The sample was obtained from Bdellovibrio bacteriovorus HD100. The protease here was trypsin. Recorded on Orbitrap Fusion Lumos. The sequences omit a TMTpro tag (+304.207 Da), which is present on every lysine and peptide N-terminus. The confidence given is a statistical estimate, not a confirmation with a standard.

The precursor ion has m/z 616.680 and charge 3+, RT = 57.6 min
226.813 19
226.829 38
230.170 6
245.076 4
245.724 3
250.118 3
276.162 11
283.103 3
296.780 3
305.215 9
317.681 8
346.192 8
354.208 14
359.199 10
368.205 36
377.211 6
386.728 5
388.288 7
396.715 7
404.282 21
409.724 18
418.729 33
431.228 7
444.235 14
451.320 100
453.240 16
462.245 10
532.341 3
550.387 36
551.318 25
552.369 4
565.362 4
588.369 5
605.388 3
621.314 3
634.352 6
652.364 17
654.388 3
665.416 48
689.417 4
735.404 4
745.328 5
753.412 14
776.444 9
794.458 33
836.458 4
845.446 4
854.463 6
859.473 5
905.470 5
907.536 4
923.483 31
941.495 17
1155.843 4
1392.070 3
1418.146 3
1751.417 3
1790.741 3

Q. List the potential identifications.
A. VM(ox)TTTSIEDVK (prob. 0.99)

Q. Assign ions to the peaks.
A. {"y1+ +K": 451.320, "y2+ +V": 550.387, "y3+ +D": 665.416, "y4+ +E": 794.458, "y5+ +I": 907.536, "b1+ +V": 404.282, "b2+ +M(ox)": 551.318, "b3+ +T": 652.364, "b4+ +T": 753.412, "b5+ +T": 854.463, "b6+ +S": 941.495, "y4-H2O+": 776.444, "b3-CH4SO+": 588.369, "b3-H2O+": 634.352, "b4-CH4SO+": 689.417, "b4-H2O+": 735.404, "b5-H2O+": 836.458, "b6-H2O+": 923.483, "internal-ED": 245.076, "intact tag": 305.215}